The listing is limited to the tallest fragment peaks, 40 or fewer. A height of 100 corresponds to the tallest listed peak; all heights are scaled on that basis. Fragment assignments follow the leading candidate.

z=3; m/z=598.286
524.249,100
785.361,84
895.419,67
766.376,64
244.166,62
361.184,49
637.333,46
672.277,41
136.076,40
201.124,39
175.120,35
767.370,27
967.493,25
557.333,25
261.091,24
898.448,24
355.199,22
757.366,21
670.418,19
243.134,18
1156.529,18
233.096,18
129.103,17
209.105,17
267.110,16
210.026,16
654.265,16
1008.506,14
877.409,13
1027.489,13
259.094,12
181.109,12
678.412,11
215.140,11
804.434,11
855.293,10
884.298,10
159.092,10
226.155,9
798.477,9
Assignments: 136.076 -> immonium Y, 175.120 -> y_1, 215.140 -> LE-CO internal, 243.134 -> LE internal, 259.094 -> EE internal, 267.110 -> b_2, 361.184 -> y_3, 524.249 -> y_4, 637.333 -> y_5, 654.265 -> b_7-H2O, 672.277 -> b_7, 757.366 -> a_8, 766.376 -> y_6, 785.361 -> b_8, 877.409 -> y_7-H2O, 895.419 -> y_7, 898.448 -> b_9, 1008.506 -> y_8, 1027.489 -> b_10, 1156.529 -> b_11
Plausible peptides:
  EHFGSGGLLEEIYGER (99%)
Mods: none
Intensity explained: 64%
Bond coverage: 9 of 15
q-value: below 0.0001
Neutral mass: 1791.836 Da
Stretches of unproven order: E1-H2, F3-G7, G14-E15

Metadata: For digestion, trypsin was used. Measured on Q Exactive.